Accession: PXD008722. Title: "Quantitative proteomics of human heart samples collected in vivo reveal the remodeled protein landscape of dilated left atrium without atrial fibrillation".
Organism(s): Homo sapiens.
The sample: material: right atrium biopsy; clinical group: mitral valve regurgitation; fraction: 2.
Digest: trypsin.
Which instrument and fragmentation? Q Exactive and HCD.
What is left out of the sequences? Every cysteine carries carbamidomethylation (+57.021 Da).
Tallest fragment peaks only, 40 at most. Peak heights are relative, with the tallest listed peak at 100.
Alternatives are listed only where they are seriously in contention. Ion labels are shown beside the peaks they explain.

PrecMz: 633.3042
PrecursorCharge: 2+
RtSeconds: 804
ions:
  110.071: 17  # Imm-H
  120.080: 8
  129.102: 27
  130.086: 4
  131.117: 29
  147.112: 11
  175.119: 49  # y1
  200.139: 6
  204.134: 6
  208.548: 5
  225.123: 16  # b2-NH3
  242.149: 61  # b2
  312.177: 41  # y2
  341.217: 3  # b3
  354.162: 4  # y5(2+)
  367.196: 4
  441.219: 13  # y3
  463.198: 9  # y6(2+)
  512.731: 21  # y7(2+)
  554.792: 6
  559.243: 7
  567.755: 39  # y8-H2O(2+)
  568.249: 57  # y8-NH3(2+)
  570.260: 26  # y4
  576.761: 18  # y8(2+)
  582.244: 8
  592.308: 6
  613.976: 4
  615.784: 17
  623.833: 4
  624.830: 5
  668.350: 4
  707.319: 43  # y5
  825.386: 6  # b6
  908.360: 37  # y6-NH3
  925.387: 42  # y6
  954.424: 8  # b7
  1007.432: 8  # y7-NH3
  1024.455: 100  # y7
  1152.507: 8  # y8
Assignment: IQVW[Dioxidation]HEEHR
Probability: 0.90
Molecular formula: C55H80N18O17 | Precursor mass error: -0.8 ppm | Explained intensity: 80% | Backbone bonds with an ion: 8 of 8 | Protein: Moesin (MSN, P26038) | Observed mass: 1264.594 Da | Residues the ladder does not order: none